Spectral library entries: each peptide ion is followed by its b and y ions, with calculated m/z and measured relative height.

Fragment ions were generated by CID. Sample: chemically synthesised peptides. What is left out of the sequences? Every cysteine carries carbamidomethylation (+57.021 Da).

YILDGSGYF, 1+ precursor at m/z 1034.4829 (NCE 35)
329.1496 20 y2
386.1711 20 y3
473.2031 30 y4
505.2657 90 b4
530.2245 100 y5
562.2871 30 b5
645.2515 150 y6
649.3192 100 b6
706.3406 120 b7
758.3356 539 y7
869.4039 999 b8
871.4196 20 y8

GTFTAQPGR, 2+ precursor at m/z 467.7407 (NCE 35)
159.0764 20 b2
175.1190 10 y1
232.1404 10 y2
306.1448 20 b3
329.1932 999 y3
388.7061 779 y7++
407.1925 220 b4
439.2299 20 y8++
457.2518 529 y4
478.2296 230 b5
528.2889 450 y5
606.2882 519 b6
629.3365 350 y6
760.3624 10 b8
776.4050 100 y7

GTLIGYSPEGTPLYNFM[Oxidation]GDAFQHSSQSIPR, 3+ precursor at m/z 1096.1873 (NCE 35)
385.2558 20 y3
605.3293 30 b6
629.3204 20 y11++
692.3614 50 b7
715.3445 10 y13++
774.4105 10 y7
862.3965 20 y15++
911.4694 20 y8
918.4567 10 b9
919.4180 40 y16++
975.4782 20 b10
1000.9496 40 y17++
1039.5280 10 y9
1057.4917 50 y18++
1076.5259 30 b11
1106.0181 100 y19++
1156.5419 40 y20++
1185.0526 90 y21++
1186.5963 70 y10
1249.5739 30 y22++
1257.6334 20 y11
1298.1002 999 y23++
1300.5918 30 b24++
1341.6163 539 y24++
1344.1078 20 b25++
1423.1479 150 y25++
1451.6531 460 b27++
1508.1951 30 b28++
1563.7689 20 b15

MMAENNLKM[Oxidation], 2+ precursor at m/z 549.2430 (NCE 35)
166.0532 100 y1
261.1412 20 y4++
263.0883 310 b2
294.1482 220 y2
334.1254 120 b3
382.6840 20 y6++
407.2323 120 y3
418.2025 100 y7++
463.1679 100 b4
466.7201 40 b8++
483.7228 330 y8++
521.2752 130 y4
577.2109 40 b5
635.3181 190 y5
691.2538 30 b6
764.3607 160 y6
804.3379 190 b7
835.3978 999 y7
932.4329 240 b8
966.4383 100 y8

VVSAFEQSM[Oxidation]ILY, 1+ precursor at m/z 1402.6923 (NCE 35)
555.2847 10 y4
761.3828 100 b7
770.3753 60 y6
848.4149 60 b8
899.4179 20 y7
995.4503 190 b9
1046.4863 10 y8
1108.5343 879 b10
1117.5234 10 y9
1204.5554 120 y10
1221.6184 999 b11

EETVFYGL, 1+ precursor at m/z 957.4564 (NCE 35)
352.1867 42 y3
360.1401 62 b3
459.2086 208 b4
499.2551 520 y4
598.3235 104 y5
606.2770 437 b5
699.3712 125 y6
769.3403 999 b6
826.3618 416 b7

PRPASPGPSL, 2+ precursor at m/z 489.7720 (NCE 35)
219.1339 20 y2
254.1611 390 b2
255.1452 40 b5++
303.6715 10 b6++
316.1867 200 y3
332.1823 30 b7++
373.2082 40 y4
380.7086 210 b8++
422.2510 160 b4
424.2247 719 b9++
470.2609 999 y5
509.2831 779 b5
557.2930 120 y6
606.3358 10 b6
663.3573 330 b7
725.3828 300 y8
847.4421 20 b9

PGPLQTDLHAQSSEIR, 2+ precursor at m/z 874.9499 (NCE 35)
288.2030 152 y2
365.2183 87 b4
417.2456 43 y3
493.2769 130 b5
504.2776 109 y4
591.3097 261 y5
594.3246 65 b6
623.3148 22 b12++
628.8151 22 y11++
666.8307 43 b13++
692.8444 65 y12++
709.3515 543 b7
719.3682 326 y6
749.3864 43 y13++
787.8941 65 b15++
790.4053 739 y7
797.9128 999 y14++
822.4356 109 b8
826.4235 500 y15++
927.4643 782 y8
959.4945 478 b9
1030.5316 239 b10
1040.5483 999 y9
1155.5753 391 y10
1158.5902 174 b11
1245.6222 87 b12
1256.6229 739 y11
1384.6815 282 y12
1461.6969 217 b14
1497.7656 43 y13
1574.7809 130 b15

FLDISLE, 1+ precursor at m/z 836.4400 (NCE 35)
261.1445 54 y2
348.1765 54 y3
376.1867 478 b3
461.2606 413 y4
489.2708 348 b4
576.2875 640 y5
689.3716 999 y6

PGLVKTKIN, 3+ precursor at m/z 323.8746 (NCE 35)
133.0608 119 y1
155.0815 95 b2
238.1474 166 y4++
246.1448 999 y2
248.1681 166 b5++
268.1656 380 b3
298.6920 48 b6++
302.1949 48 y5++
351.7291 24 y6++
362.7394 95 b7++
367.2340 428 b4
374.2398 166 y3
408.2711 95 y7++
419.2815 452 b8++
436.7818 642 y8++
475.2875 523 y4
495.3289 262 b5
603.3824 48 y5

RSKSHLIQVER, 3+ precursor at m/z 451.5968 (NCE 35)
175.1190 190 y1
244.1404 20 b2
266.1479 10 y4++
298.6668 280 b5++
304.1616 80 y2
322.6899 50 y5++
355.2088 999 b6++
372.2354 120 b3
379.2320 60 y6++
403.2299 410 y3
411.7509 809 b7++
459.2674 20 b4
475.7802 150 b8++
491.2774 30 y8++
525.3143 110 b9++
531.2885 849 y4
555.3250 20 y9++
589.8356 310 b10++
596.3263 190 b5
598.8409 70 y10++
644.3726 849 y5
709.4104 60 b6
757.4567 220 y6
822.4944 10 b7

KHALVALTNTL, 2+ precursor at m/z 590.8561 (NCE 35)
233.1496 60 y2
266.1612 40 b2
310.6976 10 b6++
337.1983 30 b3
347.1925 40 y3
367.2396 10 b7++
417.7634 20 b8++
448.2402 70 y4
450.2823 90 b4
474.7849 80 b9++
525.3087 999 b10++
526.8086 70 y10++
549.3508 350 b5
561.3243 110 y5
620.3879 130 b6
632.3614 180 y6
731.4298 60 y7
733.4719 340 b7
834.5196 150 b8
844.5139 40 y8
915.5510 20 y9
948.5625 110 b9
1049.6102 20 b10
1052.6099 20 y10

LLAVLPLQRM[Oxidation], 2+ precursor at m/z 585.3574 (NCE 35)
227.1754 60 b2
298.2125 110 b3
322.1544 30 y2
330.6785 30 y5++
387.2206 40 y6++
397.2809 250 b4
450.2129 30 y3
472.2733 130 y8++
502.8344 30 b9++
510.3650 500 b5
528.8154 60 y9++
563.2970 190 y4
607.4178 10 b6
660.3497 999 y5
720.5018 10 b7
773.4338 440 y6
848.5604 30 b8
872.5023 100 y7
943.5394 120 y8
1004.6615 30 b9